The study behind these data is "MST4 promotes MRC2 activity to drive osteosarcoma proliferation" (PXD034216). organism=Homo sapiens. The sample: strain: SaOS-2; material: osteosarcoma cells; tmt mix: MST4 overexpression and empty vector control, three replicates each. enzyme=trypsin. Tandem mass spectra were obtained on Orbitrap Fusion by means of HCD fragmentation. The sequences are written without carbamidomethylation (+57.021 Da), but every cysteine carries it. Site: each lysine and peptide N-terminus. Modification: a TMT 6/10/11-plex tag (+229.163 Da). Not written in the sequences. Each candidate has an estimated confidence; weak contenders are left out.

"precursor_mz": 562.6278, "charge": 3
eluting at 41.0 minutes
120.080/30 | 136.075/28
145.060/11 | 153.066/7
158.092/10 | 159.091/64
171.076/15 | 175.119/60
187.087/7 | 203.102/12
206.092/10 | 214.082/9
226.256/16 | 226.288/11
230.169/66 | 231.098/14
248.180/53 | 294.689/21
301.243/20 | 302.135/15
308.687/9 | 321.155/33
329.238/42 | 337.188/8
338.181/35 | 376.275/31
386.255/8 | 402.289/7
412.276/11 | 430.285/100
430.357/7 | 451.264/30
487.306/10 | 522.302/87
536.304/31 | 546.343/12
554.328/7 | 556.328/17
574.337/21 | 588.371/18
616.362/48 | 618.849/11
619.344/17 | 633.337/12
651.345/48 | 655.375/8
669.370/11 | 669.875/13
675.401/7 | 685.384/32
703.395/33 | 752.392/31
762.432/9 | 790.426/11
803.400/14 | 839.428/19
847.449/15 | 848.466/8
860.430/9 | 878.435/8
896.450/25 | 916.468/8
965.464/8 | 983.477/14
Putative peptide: VTWSSGSTEAIYR
Probability correct: 0.99
Mods: only the fixed ones
Calculated mass: 1684.8623 Da
Source protein: SH3 and PX domain-containing protein 2B (SH3PXD2B, A1X283)
Species: Homo sapiens
Neutral mass: 1684.862 Da
Identified fragments:
b2	430.285
y4	522.302
tag ion	230.169
W immonium	159.091
y1	175.119
b3	616.362
y5	651.345
b1	329.238
y2	338.181
y2-NH3	321.155
b4	703.395
b4-H2O	685.384
y6	752.392
y3	451.264
Y immonium	136.075
y8	896.450
a1	301.243
y7	839.428
a3	588.371
internal TEA	302.135
b6	847.449
internal TE	231.098
y9	983.477
y5-H2O	633.337
internal TE-CO	203.102
internal SG	145.060
b2-H2O	412.276
b5	790.426
y1-NH3	158.092
a5	762.432
b7-H2O	916.468
y8-H2O	878.435
y9-H2O	965.464
a4	675.401
a2	402.289